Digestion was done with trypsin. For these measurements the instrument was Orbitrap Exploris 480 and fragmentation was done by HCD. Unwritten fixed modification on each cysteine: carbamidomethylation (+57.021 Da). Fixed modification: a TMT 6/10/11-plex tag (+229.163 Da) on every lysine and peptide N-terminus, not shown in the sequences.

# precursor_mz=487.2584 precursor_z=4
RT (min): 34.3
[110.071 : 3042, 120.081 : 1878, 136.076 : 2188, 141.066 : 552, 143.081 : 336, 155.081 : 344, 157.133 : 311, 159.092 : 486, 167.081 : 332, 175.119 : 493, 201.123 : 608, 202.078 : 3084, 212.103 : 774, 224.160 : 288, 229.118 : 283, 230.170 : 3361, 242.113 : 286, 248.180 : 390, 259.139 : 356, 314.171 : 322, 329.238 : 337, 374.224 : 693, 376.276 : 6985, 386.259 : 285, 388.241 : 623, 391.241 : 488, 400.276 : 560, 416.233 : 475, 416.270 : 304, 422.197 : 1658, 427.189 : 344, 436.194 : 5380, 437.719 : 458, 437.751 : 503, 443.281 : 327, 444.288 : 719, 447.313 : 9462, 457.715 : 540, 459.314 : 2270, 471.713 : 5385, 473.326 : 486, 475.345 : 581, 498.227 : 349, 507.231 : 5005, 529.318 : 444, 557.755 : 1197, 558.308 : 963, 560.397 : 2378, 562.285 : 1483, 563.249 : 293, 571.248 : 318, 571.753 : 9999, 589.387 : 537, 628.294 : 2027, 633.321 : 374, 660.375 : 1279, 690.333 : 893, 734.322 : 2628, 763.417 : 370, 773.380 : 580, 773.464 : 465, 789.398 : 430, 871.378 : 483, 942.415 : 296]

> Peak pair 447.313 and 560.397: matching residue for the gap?
Measured gap 113.084 versus residue mass 113.084: a match to leucine or isoleucine (L/I).

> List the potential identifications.
EEMDHAAELMIAK (very strong, 99%)

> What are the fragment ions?
110.071 -> imm(H) | 143.081 -> int AA | 224.160 -> y2²⁺ | 230.170 -> cleaved tag | 314.171 -> int AEL | 376.276 -> y1 | 427.189 -> b5-H2O²⁺ | 436.194 -> b5²⁺ | 447.313 -> y2 | 471.713 -> b6²⁺ | 498.227 -> b7-H2O²⁺ | 507.231 -> b7²⁺ | 529.318 -> y8-H2O²⁺ | 560.397 -> y3 | 571.753 -> b8²⁺ | 628.294 -> b9²⁺ | 734.322 -> b4 | 871.378 -> b5 | 942.415 -> b6

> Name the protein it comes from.
Citrate synthase (EG352_17360, A0A1Z3W7E1, Chryseobacterium indologenes), residues 156 to 168; it is shared, with other genes numbering 2.

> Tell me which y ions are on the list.
y1, y2 and y3.

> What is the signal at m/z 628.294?
The peak at m/z 628.294 is assigned to b9²⁺, which represents the first 9 residues (EEMDHAAEL), charge 2+.

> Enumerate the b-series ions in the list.
b4, b5, b6, b7, b8 and b9.